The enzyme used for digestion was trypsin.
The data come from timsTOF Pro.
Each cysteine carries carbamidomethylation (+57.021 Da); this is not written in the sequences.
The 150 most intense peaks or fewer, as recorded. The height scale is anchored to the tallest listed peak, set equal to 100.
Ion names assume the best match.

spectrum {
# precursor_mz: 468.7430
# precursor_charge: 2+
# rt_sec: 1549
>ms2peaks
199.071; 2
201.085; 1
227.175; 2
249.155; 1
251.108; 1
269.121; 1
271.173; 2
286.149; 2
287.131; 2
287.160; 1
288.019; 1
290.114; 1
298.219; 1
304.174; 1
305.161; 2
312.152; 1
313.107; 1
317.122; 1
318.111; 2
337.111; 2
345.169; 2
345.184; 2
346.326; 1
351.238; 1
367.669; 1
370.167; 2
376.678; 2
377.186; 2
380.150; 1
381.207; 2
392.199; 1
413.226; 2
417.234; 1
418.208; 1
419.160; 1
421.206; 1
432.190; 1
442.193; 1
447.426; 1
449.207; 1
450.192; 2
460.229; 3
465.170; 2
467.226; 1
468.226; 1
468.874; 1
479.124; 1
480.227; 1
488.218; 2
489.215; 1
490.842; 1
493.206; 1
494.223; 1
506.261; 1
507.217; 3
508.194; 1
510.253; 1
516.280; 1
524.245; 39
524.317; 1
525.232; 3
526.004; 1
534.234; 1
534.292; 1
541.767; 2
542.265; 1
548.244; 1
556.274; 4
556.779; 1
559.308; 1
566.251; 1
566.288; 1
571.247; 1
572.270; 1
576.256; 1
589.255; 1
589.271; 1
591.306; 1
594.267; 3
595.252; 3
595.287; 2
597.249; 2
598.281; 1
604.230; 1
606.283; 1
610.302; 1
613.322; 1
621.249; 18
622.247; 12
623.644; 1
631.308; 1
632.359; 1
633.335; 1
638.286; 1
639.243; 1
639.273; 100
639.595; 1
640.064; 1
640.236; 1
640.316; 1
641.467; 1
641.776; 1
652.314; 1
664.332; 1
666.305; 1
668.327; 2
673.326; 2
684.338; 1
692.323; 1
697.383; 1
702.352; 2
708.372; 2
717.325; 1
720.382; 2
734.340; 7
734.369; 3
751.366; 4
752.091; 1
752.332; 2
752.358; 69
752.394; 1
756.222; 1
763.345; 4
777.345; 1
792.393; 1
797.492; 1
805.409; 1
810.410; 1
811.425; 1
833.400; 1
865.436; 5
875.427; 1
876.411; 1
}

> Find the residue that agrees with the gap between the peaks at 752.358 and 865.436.
A gap of 113.078 fits leucine or isoleucine (L/I), residue mass 113.084.

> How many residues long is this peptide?
Peptide length = 8 residues.

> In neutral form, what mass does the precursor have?
935.471 Da, i.e. (m/z − 1.00728) × 2.

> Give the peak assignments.
524.245  y4
639.273  y5
752.358  y6
376.678  y6^2+
865.436  y7
633.335  b6
286.149  y2-18
287.131  y2-17
449.207  y3-18
450.192  y3-17
507.217  y4-17
734.340  y6-18
367.669  y6-18^2+
460.229  parent-17^2+
227.175  LL internal

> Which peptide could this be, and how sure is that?
ALLN(deam)GYER - 99%